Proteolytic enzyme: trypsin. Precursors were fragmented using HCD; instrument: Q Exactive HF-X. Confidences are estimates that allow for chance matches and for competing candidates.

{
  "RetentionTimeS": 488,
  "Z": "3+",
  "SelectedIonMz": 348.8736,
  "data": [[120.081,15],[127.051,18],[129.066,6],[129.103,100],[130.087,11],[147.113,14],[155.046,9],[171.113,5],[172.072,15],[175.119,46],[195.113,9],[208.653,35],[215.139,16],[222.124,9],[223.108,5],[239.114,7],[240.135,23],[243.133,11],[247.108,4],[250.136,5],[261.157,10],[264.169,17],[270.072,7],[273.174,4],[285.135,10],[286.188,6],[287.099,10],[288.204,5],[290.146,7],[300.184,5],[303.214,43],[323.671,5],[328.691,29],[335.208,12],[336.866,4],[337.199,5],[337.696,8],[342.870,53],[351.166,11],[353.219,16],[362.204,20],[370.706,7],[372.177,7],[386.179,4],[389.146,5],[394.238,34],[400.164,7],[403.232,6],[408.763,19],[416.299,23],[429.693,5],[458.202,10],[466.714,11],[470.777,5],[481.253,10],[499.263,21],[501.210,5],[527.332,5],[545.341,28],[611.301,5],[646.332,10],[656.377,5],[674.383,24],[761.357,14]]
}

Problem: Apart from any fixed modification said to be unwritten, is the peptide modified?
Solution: None to report.

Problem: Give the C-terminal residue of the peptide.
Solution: It is arginine (R).

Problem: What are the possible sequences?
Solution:
- EKLEELKR - 90%

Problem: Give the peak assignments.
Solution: 175.12 [y1] | 303.21 [y2] | 416.30 [y3] | 208.65 [y3++] | 545.34 [y4] | 273.17 [y4++] | 674.38 [y5] | 337.70 [y5++] | 394.24 [y6++] | 286.19 [y2-NH3] | 527.33 [y4-H2O] | 264.17 [y4-H2O++] | 656.38 [y5-H2O] | 328.69 [y5-H2O++] | 240.14 [b2-H2O] | 353.22 [b3-H2O] | 611.30 [b5-H2O] | 342.87 [precursor-H2O+++] | 215.14 [int(LE-CO)] | 243.13 [int(LE)] | 372.18 [int(LEE)]
Probable co-eluting peptide: LGNDFHTNK (3+, m/z 349.17): 147.11 [y1] | 171.11 [b2] | 261.16 [y2] | 362.20 [y3] | 499.26 [y4] | 646.33 [y5] | 761.36 [y6]